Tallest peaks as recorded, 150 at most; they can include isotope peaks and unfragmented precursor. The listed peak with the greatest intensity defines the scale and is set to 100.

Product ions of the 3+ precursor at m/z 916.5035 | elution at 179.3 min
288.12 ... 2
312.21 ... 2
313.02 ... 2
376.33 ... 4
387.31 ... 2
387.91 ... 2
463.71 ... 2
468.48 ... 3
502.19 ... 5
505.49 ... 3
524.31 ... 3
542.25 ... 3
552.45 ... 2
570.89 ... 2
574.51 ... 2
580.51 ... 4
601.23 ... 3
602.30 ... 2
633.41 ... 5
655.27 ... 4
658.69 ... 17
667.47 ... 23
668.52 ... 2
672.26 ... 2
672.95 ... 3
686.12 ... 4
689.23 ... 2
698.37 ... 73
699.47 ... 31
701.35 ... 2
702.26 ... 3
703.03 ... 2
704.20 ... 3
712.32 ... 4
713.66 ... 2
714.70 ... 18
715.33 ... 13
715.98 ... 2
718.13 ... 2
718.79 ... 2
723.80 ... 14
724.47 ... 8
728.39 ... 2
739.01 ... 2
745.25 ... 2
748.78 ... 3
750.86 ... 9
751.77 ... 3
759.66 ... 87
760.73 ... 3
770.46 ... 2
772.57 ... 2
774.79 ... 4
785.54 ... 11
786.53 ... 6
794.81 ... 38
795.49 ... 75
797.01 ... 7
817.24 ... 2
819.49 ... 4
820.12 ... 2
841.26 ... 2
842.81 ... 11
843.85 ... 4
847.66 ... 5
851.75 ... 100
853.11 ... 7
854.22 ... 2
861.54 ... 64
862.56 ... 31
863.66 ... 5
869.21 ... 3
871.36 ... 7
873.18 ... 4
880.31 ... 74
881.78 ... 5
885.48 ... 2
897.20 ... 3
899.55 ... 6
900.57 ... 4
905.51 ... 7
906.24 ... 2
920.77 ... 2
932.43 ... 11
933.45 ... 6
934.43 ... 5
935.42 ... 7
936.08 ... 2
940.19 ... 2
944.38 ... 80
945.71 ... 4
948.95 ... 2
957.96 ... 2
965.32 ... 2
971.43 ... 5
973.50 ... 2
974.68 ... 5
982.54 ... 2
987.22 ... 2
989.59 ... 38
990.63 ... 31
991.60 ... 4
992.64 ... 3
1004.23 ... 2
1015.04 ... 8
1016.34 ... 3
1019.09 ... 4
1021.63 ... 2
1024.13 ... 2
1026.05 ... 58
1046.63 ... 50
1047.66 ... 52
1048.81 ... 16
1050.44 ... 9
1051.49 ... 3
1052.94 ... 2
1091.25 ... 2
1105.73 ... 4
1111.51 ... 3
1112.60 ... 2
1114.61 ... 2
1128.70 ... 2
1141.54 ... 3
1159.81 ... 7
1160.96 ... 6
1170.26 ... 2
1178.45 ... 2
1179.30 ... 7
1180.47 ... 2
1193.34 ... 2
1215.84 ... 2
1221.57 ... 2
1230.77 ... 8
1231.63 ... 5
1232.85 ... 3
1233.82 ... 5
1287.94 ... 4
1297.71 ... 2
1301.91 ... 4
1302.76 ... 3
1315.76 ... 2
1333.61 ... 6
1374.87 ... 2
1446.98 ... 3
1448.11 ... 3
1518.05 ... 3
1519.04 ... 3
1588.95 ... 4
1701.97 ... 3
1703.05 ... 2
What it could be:
  (tmt)-SLGNAFDIGQTLAAIGGAYPVDVLR | 0.99
Molecular formula: C121[13C]4H200N31[15N]O37 | Calculated mass: 2746.4857 Da | Intensity explained: 60% | Cleavages seen: 12 of 24 | From protein: methionine--tRNA ligase (PAPYR_783, A0ABQ8UUG6) | Residues: 1365-1389 | Protein's organism: Paratrimastix pyriformis
Annotation: y3 (387.31), b11^2 (667.47), y6 (698.37), y6 13C (699.47), b12-H2O^2 or b12-NH3^2 (715.33), b12^2 (723.80), b13-H2O^2 or b13-NH3^2 (750.86), b13^2 (759.66), b14^2 (794.81), b6 (819.49), b15-H2O^2 or y17-NH3^2 (842.81), b15^2 (851.75), y7 (861.54), y7 13C (862.56), b16^2 (880.31), y8 (932.43), y8 13C (933.45), b18^2 (944.38), y9 (989.59), y10 (1046.63), b8 (1047.66), b8 13C (1048.81), y12 (1230.77), y12 13C (1231.63), y13 (1301.91), y13 13C (1302.76), b11-H2O (1315.76), b12 (1446.98), b12 13C (1448.11), b14 (1588.95), b15 (1701.97), b15 13C (1703.05)

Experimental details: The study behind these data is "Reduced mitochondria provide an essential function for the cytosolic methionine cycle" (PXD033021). Origin (species): Paratrimastix pyriformis. Sample conditions: material: cells; tmt channels: differential centrifugation subcellular fractions (LOPIT). The enzyme used for digestion was trypsin. MS instrument: Orbitrap Fusion | fragmentation: CID. Low-resolution MS/MS; allow 0.5 m/z on fragment masses.